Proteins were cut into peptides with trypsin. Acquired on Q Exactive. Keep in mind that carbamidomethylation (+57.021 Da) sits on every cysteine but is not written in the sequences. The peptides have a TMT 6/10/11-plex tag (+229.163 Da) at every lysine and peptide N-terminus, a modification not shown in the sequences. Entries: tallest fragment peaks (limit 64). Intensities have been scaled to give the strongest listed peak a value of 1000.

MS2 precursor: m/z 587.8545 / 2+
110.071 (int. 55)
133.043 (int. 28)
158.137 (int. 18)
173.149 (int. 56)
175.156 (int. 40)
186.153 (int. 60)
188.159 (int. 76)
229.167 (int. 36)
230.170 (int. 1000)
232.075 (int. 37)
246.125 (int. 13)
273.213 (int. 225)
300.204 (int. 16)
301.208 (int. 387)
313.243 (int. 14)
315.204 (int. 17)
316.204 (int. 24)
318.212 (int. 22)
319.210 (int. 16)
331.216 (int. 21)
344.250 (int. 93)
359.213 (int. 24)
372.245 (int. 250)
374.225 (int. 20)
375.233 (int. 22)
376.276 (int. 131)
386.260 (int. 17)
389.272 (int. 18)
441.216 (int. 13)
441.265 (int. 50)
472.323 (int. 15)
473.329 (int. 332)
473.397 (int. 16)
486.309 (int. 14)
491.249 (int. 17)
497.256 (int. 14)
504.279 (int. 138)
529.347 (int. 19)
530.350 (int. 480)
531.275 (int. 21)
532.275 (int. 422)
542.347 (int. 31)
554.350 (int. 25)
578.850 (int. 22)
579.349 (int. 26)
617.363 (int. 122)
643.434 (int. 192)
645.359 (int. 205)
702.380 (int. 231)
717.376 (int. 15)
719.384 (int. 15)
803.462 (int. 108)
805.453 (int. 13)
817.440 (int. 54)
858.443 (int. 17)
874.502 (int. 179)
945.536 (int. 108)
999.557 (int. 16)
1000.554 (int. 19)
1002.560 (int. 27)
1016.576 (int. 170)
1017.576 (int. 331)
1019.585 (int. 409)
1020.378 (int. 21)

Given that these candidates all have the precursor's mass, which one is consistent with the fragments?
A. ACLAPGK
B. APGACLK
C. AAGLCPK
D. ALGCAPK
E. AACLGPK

Best fit: E
Matched b and y fragment ions: 5 for A, 3 for B, 8 for C, 5 for D and 11 for E.

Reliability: firm
Matched peaks: 376.276 y1; 473.329 y2; 530.350 y3; 643.434 y4; 803.462 y5; 874.502 y6; 301.208 b1; 372.245 b2; 532.275 b3; 645.359 b4; 702.380 b5; 273.213 a1; 344.250 a2; 504.279 a3; 617.363 a4; 578.850 p-18(2+); 232.075 internal AC; 133.043 C(cam) immonium; 230.170 whole tag; 579.349 p-18(2+) 13C